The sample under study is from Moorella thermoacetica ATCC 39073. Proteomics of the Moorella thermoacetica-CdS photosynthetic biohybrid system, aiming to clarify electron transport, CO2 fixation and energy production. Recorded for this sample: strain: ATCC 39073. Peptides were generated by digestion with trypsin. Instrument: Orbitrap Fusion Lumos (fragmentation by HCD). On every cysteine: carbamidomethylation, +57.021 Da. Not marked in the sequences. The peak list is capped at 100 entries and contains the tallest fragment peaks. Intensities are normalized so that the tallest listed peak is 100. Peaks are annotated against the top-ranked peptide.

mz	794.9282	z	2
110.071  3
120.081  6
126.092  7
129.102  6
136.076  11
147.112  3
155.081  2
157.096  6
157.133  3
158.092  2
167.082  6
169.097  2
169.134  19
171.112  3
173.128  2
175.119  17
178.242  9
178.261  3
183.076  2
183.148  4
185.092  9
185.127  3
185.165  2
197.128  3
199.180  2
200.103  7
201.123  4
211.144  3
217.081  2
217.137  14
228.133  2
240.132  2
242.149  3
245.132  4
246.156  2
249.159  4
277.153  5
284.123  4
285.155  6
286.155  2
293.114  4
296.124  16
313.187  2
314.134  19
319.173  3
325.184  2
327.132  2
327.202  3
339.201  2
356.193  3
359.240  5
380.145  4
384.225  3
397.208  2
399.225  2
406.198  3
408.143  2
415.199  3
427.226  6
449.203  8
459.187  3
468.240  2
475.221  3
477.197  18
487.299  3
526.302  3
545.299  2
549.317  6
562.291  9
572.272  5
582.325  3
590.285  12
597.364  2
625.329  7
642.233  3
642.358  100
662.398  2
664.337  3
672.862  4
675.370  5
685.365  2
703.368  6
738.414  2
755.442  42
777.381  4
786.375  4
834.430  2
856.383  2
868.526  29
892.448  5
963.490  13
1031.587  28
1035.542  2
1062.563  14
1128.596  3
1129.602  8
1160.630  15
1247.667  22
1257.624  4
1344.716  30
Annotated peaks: 175.119 (y1+); 246.156 (y2+); 359.240 (y3+); 545.299 (y5+); 642.358 (y6+); 755.442 (y7+); 868.526 (y8+); 1031.587 (y9+); 1160.630 (y10+); 1247.667 (y11+); 1344.716 (y12+); 672.862 (y12++); 245.132 (b2+); 158.092 (y1-NH3+); 625.329 (y6-NH3+); 738.414 (y7-NH3+); 217.137 (a2+); 155.081 (PG internal); 157.096 (PS-CO internal); 157.133 (LA-CO internal); 167.082 (PS-H2O internal); 183.148 (LP-CO internal); 185.092 (PS internal); 185.127 (LA internal); 211.144 (LP internal); 217.081 (SE internal); 249.159 (YL-CO internal); 277.153 (YL internal); 284.123 (PGE internal); 293.114 (EY internal); 296.124 (PSE-H2O internal); 314.134 (PSE internal); 380.145 (SEY internal); 397.208 (LPGE internal); 406.198 (EYL internal); 477.197 (PSEY internal); 590.285 (PSEYL internal); 703.368 (PSEYLL internal); 136.076 (immonium Y)
Peptide: LMPSEYLLPGELAR
Assignment confidence: very high, 99%
Chemical formula: C72H117N17O21S
Calculated mass: 1587.8331 Da
Share of listed intensity explained: 65%
Backbone bonds with an ion: 11 of 13
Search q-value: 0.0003
Neutral mass: 1587.842 Da